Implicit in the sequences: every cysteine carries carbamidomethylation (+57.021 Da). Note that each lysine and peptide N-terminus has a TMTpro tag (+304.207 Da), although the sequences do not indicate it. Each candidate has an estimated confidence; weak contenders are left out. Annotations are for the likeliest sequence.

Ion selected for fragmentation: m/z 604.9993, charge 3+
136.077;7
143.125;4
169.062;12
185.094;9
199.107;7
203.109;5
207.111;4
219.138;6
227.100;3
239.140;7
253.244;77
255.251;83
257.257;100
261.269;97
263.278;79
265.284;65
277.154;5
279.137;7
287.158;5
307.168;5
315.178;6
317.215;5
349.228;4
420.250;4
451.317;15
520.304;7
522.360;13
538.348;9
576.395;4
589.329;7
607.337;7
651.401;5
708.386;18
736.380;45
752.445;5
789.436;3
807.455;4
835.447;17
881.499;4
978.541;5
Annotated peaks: 451.317: y1, 522.360: y2, 651.401: y3, 752.445: y4, 881.499: y5, 978.541: y6, 520.304: b3, 607.337: b4, 736.380: b5, 835.447: b6, 589.329: b4-H2O, 708.386: a5, 807.455: a6
Ranking:
- AGSSEVPETEAK: 0.99
Modified residues: only the fixed ones | Formula: C65[13C]14H131N15[15N]4O28 | Error: -0.1 ppm | Share of listed intensity explained: 20% | Bond coverage: 9 of 11 | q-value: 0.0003 | From protein: EH domain-binding protein 1-like protein 1 isoform X3 (LOC100772499, A0A9J7JDV6) | Organism: Cricetulus griseus | Observed mass: 1811.976 Da | Stretches of unproven order: A1-S3

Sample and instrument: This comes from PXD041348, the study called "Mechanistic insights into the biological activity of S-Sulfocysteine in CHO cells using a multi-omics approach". Origin (species): Cricetulus griseus. The sample: run type: fraction series; strain: CHO-K1 GS; material: cells; extract: tryptic peptides, high pH reversed-phase fraction; fraction: fraction 1. The digestion used trypsin. Acquisition was done on timsTOF Pro.